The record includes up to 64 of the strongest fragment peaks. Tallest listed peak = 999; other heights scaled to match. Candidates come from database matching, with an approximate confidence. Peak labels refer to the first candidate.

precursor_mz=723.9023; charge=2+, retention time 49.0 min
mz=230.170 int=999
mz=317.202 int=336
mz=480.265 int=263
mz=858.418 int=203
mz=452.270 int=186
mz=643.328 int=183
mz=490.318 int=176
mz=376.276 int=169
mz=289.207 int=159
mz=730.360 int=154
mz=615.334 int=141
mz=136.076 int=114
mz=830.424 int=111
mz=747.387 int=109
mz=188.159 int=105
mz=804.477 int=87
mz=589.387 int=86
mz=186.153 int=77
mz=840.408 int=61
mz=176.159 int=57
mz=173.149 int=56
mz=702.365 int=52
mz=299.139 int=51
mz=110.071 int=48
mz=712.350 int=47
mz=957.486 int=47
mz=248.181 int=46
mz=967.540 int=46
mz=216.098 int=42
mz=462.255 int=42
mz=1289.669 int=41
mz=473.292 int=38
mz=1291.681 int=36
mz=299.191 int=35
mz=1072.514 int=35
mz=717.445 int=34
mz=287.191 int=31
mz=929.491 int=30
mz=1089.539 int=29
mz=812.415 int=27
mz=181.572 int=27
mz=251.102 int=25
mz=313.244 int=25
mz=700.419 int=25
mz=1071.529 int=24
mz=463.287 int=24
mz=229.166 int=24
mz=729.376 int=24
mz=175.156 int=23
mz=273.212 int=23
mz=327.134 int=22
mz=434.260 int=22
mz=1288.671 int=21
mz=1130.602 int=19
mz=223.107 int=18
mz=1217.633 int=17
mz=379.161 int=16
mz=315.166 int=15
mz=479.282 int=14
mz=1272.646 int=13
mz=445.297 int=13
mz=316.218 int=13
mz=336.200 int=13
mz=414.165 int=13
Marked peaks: y1 +K(tmt) = 376.276, y2 +N = 490.318, y3 +V = 589.387, y4 +Q = 717.445, y5 +S = 804.477, y6 +Y = 967.540, y7 +Y = 1130.602, b1 +(tmt)-S = 317.202, b2 +Y = 480.265, b3 +Y = 643.328, b4 +S = 730.360, b5 +Q = 858.418, b6 +V = 957.486, b7 +N = 1071.529, y2-NH3 = 473.292, y4-NH3 = 700.419, b2-H2O = 462.255, b4-H2O = 712.350, b5-H2O = 840.408, a1 = 289.207, a2 = 452.270, a3 = 615.334, a4 = 702.365, a5 = 830.424, a6 = 929.491, SQ internal = 216.098, YS-CO internal = 223.107, YS internal = 251.102, YY-CO internal = 299.139, SQV internal = 315.166, YY internal = 327.134, YSQ internal = 379.161, YYS internal = 414.165, imm(Y) = 136.076, intact tag = 230.170
Proposed sequence: (tmt)-SYYSQVNK(tmt), very strong
Calculated monoisotopic mass: 1445.7920 Da; Bonds covered: 7 of 7; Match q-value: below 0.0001; From protein: Protein SCAI (Scai, Q8C8N2); Location: 161-168; Organism: Mus musculus; Stretches of unproven order: none

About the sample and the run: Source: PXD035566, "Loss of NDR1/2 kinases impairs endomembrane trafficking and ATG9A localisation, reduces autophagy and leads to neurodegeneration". Sampled organism(s): Mus musculus. Sample conditions: strain: C57BL/6J background; material: hippocampus; time: postnatal day 20; extract: total proteome (phospho-enrichment flow-through), high-pH reversed-phase fraction; tmt mix: 5 control and 5 Ndr1/2 double knockout hippocampi; fraction: high-pH fraction 4. Proteins were subjected to digestion with trypsin. Mass spectrometer: Orbitrap Eclipse. Fragmentation method: HCD.